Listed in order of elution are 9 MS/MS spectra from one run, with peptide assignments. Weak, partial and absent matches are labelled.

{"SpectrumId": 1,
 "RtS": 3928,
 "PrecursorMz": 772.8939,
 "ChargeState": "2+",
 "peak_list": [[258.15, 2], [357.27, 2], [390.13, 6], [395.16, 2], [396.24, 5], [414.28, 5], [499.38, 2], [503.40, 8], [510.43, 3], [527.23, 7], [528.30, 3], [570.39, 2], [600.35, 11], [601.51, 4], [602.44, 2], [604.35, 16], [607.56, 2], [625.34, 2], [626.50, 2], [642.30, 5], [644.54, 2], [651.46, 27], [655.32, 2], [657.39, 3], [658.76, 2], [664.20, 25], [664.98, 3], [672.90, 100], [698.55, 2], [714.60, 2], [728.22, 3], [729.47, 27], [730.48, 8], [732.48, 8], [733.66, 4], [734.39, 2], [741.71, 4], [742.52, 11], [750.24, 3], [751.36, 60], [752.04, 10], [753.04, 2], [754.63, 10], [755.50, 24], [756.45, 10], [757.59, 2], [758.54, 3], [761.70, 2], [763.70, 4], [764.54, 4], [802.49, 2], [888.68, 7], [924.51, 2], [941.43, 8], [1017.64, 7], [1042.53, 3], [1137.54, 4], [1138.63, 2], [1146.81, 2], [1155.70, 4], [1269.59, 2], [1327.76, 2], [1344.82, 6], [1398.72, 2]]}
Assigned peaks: 390.13 [y3 +NEK], 503.40 [y4 +L], 604.35 [y5 +T], 888.68 [y7 +LK(carb)], 1017.64 [y8 +E], 1344.82 [y11 +PTE], 672.90 [y11++], 657.39 [b6], 941.43 [b8 +LK(carb)], 1042.53 [b9 +T], 1155.70 [b10 +L], 1398.72 [b12 +NE], 758.54 [y6-NH3], 664.20 [y11-H2O++], 510.43 [b5-H2O], 924.51 [b8-NH3], 1137.54 [b10-H2O], 742.52 [a7]
Proposed sequence: AEPTEELK(carb)TLNEK [90%]
Explained intensity: 43%

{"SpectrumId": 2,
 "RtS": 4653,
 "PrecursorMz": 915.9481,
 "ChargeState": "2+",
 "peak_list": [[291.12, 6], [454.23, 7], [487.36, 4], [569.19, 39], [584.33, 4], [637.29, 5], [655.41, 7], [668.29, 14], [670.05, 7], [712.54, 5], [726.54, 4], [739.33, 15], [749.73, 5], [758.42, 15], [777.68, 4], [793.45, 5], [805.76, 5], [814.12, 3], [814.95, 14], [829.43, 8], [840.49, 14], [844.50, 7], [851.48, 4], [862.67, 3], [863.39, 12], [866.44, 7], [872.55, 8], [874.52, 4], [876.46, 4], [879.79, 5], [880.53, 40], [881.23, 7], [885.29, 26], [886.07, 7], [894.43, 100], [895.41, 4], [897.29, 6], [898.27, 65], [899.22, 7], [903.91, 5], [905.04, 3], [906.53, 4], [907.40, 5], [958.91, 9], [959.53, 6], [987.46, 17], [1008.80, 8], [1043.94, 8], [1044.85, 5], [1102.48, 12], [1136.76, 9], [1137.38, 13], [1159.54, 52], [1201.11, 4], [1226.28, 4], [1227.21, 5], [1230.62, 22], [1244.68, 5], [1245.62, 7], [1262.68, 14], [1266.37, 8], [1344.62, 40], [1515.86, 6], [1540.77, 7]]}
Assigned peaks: no assignments
Proposed sequence: no reliable match

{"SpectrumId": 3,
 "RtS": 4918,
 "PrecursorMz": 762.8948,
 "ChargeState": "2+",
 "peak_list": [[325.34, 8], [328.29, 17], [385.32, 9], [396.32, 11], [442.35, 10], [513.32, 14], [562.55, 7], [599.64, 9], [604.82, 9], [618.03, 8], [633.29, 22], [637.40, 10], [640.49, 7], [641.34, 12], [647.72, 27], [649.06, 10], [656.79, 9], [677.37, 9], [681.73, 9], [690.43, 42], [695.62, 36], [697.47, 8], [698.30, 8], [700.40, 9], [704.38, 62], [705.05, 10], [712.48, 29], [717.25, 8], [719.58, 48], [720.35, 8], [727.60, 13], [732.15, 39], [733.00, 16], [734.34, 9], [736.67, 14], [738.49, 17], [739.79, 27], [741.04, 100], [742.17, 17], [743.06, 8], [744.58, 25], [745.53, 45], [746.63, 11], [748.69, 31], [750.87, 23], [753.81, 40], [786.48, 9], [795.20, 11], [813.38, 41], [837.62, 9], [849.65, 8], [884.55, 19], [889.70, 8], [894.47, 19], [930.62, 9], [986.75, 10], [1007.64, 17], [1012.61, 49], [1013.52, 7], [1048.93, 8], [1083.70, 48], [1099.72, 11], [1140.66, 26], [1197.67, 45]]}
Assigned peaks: 328.29 [y3 +PLV], 442.35 [y5 +GG], 513.32 [y6 +A], 641.34 [y7 +Q], 712.48 [y8 +A], 700.40 [b6], 813.38 [b7 +I], 884.55 [b8 +A], 1012.61 [b9 +Q], 1083.70 [b10 +A], 1140.66 [b11 +G], 1197.67 [b12 +G], 704.38 [b14++ +PL], 385.32 [y4 or a3], 753.81 [p-H2O++], 1013.52 [b9 iso1]
Proposed sequence: (cam)-FAHTDAIAQAGGPLV [65%] or FAH(cam)TDAIAQAGGPLV [10%]

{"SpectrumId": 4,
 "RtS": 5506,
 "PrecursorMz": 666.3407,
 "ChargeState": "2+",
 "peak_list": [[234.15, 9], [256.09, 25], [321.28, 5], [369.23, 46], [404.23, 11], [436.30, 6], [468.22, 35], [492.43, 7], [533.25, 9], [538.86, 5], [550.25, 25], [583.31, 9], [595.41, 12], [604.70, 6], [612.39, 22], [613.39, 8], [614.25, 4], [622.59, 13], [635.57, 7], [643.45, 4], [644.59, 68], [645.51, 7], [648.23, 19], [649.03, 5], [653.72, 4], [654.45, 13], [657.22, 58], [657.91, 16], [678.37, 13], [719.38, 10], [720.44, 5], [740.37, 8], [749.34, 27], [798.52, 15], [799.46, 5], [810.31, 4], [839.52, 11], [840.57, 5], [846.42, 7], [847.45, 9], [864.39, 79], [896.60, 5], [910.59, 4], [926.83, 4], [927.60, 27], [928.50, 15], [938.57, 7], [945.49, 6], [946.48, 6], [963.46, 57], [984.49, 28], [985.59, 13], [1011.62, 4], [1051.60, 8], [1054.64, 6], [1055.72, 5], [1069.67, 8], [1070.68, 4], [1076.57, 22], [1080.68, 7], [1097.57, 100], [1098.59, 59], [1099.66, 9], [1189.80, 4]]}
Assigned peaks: 234.15 [y2 +SK], 321.28 [y3 +S], 436.30 [y4 +D], 550.25 [y5 +N], 678.37 [y6 +Q], 749.34 [y7 +A], 864.39 [y8 +D], 963.46 [y9 +V], 1076.57 [y10 +I], 538.86 [y10++], 595.41 [y11++ +I], 256.09 [b2 +(carb)-VI], 369.23 [b3 +I], 468.22 [b4 +V], 583.31 [b5 +D], 654.45 [b6 +A], 896.60 [b8 +QN], 1011.62 [b9 +D], 533.25 [y5-NH3], 846.42 [y8-H2O], 847.45 [y8-NH3], 945.49 [y9-H2O], 946.48 [y9-NH3], 1080.68 [b10-H2O], 657.22 [p-H2O++]
Proposed sequence: (carb)-VIIVDAQNDSSK [90%]
Explained intensity: 47%

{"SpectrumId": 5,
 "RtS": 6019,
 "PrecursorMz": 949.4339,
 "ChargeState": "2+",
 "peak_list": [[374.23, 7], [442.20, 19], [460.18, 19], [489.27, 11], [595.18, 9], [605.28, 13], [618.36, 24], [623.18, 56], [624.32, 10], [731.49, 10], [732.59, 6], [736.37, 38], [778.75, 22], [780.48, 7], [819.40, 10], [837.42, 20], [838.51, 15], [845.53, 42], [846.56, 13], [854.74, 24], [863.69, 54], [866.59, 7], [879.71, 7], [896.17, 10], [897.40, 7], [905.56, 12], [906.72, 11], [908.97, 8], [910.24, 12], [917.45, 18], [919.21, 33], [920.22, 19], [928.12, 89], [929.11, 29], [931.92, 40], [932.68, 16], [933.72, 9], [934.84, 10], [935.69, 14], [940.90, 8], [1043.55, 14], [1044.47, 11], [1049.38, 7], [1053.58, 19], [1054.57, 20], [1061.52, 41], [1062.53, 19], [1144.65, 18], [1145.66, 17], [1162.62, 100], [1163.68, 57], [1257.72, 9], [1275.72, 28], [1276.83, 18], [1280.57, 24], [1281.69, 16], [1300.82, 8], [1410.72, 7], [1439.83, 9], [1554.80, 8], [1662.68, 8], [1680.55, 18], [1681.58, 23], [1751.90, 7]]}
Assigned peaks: 374.23 [y4], 489.27 [y5 +D], 618.36 [y6 +E], 731.49 [y7 +I], 845.53 [y8 +N], 1061.52 [y10 +DT], 1162.62 [y11 +T], 1275.72 [y12 +I], 863.69 [y16++], 460.18 [b4], 623.18 [b5 +Y], 736.37 [b6 +I], 837.42 [b7 +T], 1053.58 [b9 +DT], 1280.57 [b11 +NI], 1751.90 [b16], 1043.55 [y10-H2O], 1144.65 [y11-H2O], 1257.72 [y12-H2O], 442.20 [b4-H2O], 605.28 [b5-H2O], 819.40 [b7-H2O], 1662.68 [b15-H2O], 624.32 [b5 iso1], 846.56 [y8 iso1], 1044.47 [y10-H2O iso1], 1062.53 [y10 iso1], 1145.66 [y11-H2O iso1], 1163.68 [y11 iso1], 1276.83 [y12 iso1], 1281.69 [b11 iso1]
Proposed sequence: (carb)-ETADYITDTNIEDGVAK [90%]
Explained intensity: 58%

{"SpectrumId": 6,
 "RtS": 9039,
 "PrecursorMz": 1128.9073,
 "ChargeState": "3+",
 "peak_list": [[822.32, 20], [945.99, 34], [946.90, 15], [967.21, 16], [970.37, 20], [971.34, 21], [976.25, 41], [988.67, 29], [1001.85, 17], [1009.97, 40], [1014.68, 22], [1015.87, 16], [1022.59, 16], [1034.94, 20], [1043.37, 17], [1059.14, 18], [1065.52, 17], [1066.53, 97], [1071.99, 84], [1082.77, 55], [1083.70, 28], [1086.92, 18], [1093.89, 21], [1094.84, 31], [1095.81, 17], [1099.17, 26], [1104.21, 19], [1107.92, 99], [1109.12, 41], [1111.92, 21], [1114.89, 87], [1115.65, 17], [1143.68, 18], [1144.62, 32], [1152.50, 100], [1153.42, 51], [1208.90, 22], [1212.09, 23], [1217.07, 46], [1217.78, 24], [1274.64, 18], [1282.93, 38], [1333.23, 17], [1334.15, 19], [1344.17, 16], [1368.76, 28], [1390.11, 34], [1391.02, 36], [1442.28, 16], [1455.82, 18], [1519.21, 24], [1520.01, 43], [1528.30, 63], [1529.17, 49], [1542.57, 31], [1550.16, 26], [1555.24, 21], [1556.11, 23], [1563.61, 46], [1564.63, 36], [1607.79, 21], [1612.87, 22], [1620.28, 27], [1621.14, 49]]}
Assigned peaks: 1082.77 [y9], 1071.99 [y28+++], 988.67 [b8], 1520.01 [b13], 1621.14 [b14 +T], 945.99 [b16++ +IR], 1009.97 [b17++ +Q], 1066.53 [b18++ +I], 1094.84 [b19++ +G], 1152.50 [b20++ +D], 1217.07 [b21++ +E], 1390.11 [b24++ +MTN], 976.25 [b25+++ +F], 1563.61 [b27++ +EA], 1620.28 [b28++ +L], 1083.70 [y9 iso1]
Proposed sequence: (carb)-ETSC(cam)VRVLPYASITIRQIGDEMTNFEALK [65%]

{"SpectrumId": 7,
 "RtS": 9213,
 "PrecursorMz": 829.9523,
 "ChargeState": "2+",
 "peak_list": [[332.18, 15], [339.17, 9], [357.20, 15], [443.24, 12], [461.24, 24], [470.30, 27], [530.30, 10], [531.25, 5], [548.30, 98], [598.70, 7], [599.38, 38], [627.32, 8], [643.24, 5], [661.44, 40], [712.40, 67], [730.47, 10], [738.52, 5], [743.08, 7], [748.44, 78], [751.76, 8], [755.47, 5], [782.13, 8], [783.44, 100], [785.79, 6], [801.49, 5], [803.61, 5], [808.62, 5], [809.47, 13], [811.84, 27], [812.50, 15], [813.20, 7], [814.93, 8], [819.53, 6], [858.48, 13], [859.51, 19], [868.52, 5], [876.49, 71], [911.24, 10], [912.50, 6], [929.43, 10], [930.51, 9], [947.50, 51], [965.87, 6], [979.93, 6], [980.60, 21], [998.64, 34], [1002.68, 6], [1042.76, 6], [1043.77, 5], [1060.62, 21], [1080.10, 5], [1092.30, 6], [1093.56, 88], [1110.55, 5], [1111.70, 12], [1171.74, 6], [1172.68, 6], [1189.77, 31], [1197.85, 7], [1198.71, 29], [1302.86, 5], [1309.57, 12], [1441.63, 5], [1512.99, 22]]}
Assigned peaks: 332.18 [y3 +NAK], 461.24 [y4 +E], 548.30 [y5 +S], 661.44 [y6 +I], 748.44 [y7 +S], 876.49 [y8 +Q], 947.50 [y9 +A], 1060.62 [y10 +L], 1189.77 [y11 +E], 1302.86 [y12 +I], 357.20 [b3 +(carb)-LSL], 470.30 [b4 +I], 599.38 [b5 +E], 712.40 [b6 +L], 783.44 [b7 +A], 998.64 [b9 +QS], 1111.70 [b10 +I], 1198.71 [b11 +S], 443.24 [y4-H2O], 530.30 [y5-H2O], 730.47 [y7-H2O], 858.48 [y8-H2O], 859.51 [y8-NH3], 929.43 [y9-H2O], 1171.74 [y11-H2O], 1172.68 [y11-NH3], 743.08 [y14-H2O++], 339.17 [b3-H2O], 980.60 [b9-H2O], 755.47 [a7]
Proposed sequence: (carb)-LSLIELAQSISENAK [90%]
Explained intensity: 72%

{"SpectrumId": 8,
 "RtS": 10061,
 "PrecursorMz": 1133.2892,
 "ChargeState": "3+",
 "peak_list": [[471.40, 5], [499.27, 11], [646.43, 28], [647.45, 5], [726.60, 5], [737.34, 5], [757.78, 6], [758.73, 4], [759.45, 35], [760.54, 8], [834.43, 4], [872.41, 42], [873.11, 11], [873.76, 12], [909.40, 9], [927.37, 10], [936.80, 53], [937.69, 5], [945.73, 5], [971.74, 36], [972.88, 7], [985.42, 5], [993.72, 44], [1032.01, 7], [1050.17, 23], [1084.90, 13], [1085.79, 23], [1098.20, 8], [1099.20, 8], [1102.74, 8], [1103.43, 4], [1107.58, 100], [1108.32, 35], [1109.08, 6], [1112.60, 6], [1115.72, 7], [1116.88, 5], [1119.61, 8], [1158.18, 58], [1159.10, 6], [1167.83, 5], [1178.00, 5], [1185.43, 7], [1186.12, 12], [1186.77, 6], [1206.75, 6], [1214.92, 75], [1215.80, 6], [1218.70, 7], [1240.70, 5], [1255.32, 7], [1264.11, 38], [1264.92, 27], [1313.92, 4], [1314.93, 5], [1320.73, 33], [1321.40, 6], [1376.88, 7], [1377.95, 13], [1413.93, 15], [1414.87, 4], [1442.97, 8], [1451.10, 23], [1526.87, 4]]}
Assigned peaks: 945.73 [y9], 1313.92 [y13], 757.78 [y15++ +SL], 936.80 [y18++ +END], 1107.58 [y21++ +DIL], 1264.11 [y24++ +VIT], 1376.88 [y26++ +LL], 499.27 [b4], 646.43 [b5 +F], 759.45 [b6 +L], 971.74 [b8 +LV], 1084.90 [b9 +I], 1413.93 [b12 +TDI], 1526.87 [b13 +L], 1167.83 [b10-H2O], 471.40 [a4], 872.41 [y17++ or b7], 647.45 [b5 iso1], 760.54 [b6 iso1], 972.88 [b8 iso1], 1414.87 [b12 iso1]
Proposed sequence: (carb)-NLDLFLLVITDILENDSLALAIGNEAAKVEK [40%]

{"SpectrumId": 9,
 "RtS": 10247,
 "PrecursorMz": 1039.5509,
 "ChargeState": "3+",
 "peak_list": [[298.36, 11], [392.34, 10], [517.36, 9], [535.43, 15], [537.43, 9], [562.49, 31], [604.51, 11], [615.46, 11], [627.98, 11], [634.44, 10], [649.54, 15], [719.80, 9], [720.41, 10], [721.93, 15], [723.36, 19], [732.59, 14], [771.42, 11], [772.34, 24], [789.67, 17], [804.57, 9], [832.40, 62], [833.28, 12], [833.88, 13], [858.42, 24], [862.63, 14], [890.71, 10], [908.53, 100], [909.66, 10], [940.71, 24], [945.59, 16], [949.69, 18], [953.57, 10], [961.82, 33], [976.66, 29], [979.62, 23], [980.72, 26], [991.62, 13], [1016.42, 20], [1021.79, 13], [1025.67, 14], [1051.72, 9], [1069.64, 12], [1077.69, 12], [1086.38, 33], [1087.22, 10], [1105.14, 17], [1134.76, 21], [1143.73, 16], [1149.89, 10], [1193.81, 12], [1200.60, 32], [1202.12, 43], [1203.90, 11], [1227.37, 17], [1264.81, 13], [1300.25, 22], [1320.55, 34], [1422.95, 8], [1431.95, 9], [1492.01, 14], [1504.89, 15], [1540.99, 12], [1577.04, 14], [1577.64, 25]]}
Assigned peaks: 908.53 [y8], 979.62 [y9 +A], 1149.89 [y11 +VA], 1540.99 [y14 +PFF], 1086.38 [y20++], 1320.55 [y25++], 535.43 [b5], 832.40 [b8 +LAI], 945.59 [b9 +L], 732.59 [b14++], 1577.04 [b15 +I], 1069.64 [b20++], 1105.14 [b21++ +A], 949.69 [y17-H2O++], 517.36 [b5-H2O], 833.28 [b8 iso1], 909.66 [y8 iso1]
Proposed sequence: (carb)-IGTYGLAILANAFDIPFFVAAPLSTFDTK [40%]

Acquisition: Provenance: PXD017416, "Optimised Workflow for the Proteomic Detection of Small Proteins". The sample was taken from Bacillus subtilis subsp. subtilis str. 168. Conditions of this sample: strain: 168 trp+; material: cells; extract: Lys-C digest; method: LTQ Orbitrap Elite, CID. The fragmentation method was CID. Expect fragment mass errors of up to 0.5 m/z.